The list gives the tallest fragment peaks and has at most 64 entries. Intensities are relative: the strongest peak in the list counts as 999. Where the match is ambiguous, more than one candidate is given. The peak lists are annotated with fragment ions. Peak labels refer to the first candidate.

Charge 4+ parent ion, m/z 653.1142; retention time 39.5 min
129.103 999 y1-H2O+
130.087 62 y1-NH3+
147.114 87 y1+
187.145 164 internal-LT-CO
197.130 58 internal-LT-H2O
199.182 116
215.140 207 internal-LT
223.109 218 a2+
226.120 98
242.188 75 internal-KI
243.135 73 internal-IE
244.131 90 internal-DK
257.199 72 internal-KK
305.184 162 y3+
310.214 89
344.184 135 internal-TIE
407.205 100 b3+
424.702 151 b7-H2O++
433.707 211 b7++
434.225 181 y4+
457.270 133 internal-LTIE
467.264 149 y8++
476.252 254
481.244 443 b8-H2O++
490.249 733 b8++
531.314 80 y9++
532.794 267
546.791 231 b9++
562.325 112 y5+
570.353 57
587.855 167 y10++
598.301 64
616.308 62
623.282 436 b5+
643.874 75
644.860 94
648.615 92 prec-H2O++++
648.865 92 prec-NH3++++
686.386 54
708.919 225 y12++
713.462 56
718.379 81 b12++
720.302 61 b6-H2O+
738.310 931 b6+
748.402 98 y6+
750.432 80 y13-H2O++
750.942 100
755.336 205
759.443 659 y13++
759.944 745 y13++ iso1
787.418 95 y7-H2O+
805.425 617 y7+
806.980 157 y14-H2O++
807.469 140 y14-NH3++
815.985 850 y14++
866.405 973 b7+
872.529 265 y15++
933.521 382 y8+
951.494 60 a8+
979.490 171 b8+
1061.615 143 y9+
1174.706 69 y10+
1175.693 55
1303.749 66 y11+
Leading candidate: SYRSEDKILTIEIKKGWKEGTK
P(correct): 0.99
Theoretical neutral mass: 2608.4225 Da
Explained intensity: 88%
Taxon: Homo sapiens

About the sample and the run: Organism(s): Homo sapiens. For digestion, trypsin was used. Fragmentation: HCD.